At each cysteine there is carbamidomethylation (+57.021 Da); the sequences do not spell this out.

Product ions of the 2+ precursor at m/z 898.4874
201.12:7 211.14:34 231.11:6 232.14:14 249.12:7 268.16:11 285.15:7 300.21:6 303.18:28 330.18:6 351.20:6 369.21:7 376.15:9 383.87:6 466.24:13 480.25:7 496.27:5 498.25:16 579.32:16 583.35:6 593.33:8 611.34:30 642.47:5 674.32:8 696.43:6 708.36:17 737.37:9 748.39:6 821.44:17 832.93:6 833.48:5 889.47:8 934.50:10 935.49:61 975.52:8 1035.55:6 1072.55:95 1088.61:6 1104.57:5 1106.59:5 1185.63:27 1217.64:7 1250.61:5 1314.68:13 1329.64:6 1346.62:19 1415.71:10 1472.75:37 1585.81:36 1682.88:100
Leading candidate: IPLGTEIHNIELYAGR
Conf.: 99%
Intensity explained: 73%
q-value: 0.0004
From protein: Large ribosomal subunit protein uL2 (rplB, B1XJT6)
Neutral mass: 1794.960 Da
Peaks accounted for:
* 232.14 = y2+
* 303.18 = y3+
* 466.24 = y4+
* 579.32 = y5+
* 708.36 = y6+
* 821.44 = y7+
* 935.49 = y8+
* 1072.55 = y9+
* 1185.63 = y10+
* 593.33 = y10++
* 1314.68 = y11+
* 1415.71 = y12+
* 1472.75 = y13+
* 1682.88 = y15+
* 211.14 = b2+
* 611.34 = b6+
* 975.52 = b9+
* 1088.61 = b10+
* 1217.64 = b11+
* 832.93 = y15-H2O++
* 268.16 = PLG internal
* 369.21 = PLGT internal
* 498.25 = PLGTE internal

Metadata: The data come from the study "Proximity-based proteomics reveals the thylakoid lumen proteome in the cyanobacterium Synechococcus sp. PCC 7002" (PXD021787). The study's record names Synechococcus sp. and Picosynechococcus sp. PCC 7002. The sample: strain: PCC 7002; material: cells; medium: A+ medium, 37 °C, continuous light; treatment: biotin-phenol 2.5 mM 30 min then H2O2 10 mM 1 min (APEX2 labelling); extract: streptavidin enrichment of biotinylated proteins, on-bead trypsin digest. The enzyme used for digestion was trypsin. The mass spectrometer used for acquisition was Q Exactive HF-X. The software merged each recognised isotope cluster into one peak at charge 1.